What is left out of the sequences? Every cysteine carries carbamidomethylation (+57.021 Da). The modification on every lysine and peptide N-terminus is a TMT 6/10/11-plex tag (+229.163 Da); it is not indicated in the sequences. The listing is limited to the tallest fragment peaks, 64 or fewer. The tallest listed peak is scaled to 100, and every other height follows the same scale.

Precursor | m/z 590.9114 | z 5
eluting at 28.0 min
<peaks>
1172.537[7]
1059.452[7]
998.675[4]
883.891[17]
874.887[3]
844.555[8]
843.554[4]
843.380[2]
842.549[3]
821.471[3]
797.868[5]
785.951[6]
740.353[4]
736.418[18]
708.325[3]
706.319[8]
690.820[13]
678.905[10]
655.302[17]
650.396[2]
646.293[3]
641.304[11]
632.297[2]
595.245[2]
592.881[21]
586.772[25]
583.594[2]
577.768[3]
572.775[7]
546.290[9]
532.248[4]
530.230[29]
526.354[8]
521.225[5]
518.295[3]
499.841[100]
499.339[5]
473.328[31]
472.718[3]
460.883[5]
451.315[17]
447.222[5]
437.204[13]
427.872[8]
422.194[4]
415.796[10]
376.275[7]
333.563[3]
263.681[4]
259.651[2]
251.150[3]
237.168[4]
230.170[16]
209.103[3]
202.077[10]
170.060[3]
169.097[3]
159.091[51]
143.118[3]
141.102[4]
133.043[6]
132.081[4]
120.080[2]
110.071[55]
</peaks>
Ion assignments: y1 +K (376.275), y2 +P (473.328), y2++ (237.168), y3++ +K (415.796), y4++ +A (451.315), y5 +P (998.675), y5++ (499.841), y5+++ (333.563), y6++ +W (592.881), y7++ +D (650.396), y8++ +G (678.905), y9++ +D (736.418), y10++ +V (785.951), y11++ +A (821.471), b2 +CG (447.222), b3 +V (546.290), b4 +C (706.319), b5 +H (843.380), b5++ (422.194), b6++ +T (472.718), b7 +D (1059.452), b7++ (530.230), b8 +L (1172.537), b8++ (586.772), b9++ +H (655.302), b9+++ (437.204), b10++ +A (690.820), b10+++ (460.883), b11++ +V (740.353), b12++ +D (797.868), b12+++ (532.248), b14++ +GD (883.891), b7-H2O++ (521.225), b8-H2O++ (577.768), b9-H2O++ (646.293), b14-H2O++ (874.887), a3 (518.295), internal-PA-CO (141.102), internal-PA (169.097), internal-HA (209.103), internal-LH (251.150), internal-PAK (526.354), H immonium (110.071), C(cam) immonium (133.043), W immonium (159.091), tag ion (230.170)
Peptide call: CGVCHTDLHAVDGDWPAKPK - high, 99%
Modifications: only the fixed ones | Elemental formula: C121[13C]12H207N32[15N]3O36S2 | Monoisotopic mass: 2949.5198 Da | Bonds covered: 18 of 19 | Cleavage: one end was not made by the enzyme | Residues the ladder does not order: C1-G2

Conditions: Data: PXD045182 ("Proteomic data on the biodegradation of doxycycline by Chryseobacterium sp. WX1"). Sample organism: Chryseobacterium sp. P567. A doxycycline-degrading bacterium, Chryseobacterium sp. WX1, was studied to understand the molecular basis of doxycycline degradation. Cells were grown in triplicate in degradation medium with or without doxycycline (50 mg/L) for 24 h, and proteomes were compared by TMT-labelled quantitative proteomics, with the pooled TMT sample fractionated into 14 runs. Conditions of this sample: strain: WX1; material: cells; time: 24 h; medium: doxycycline degradation medium. Proteins were digested with trypsin. Spectra from Orbitrap Exploris 480, fragmentation method HCD.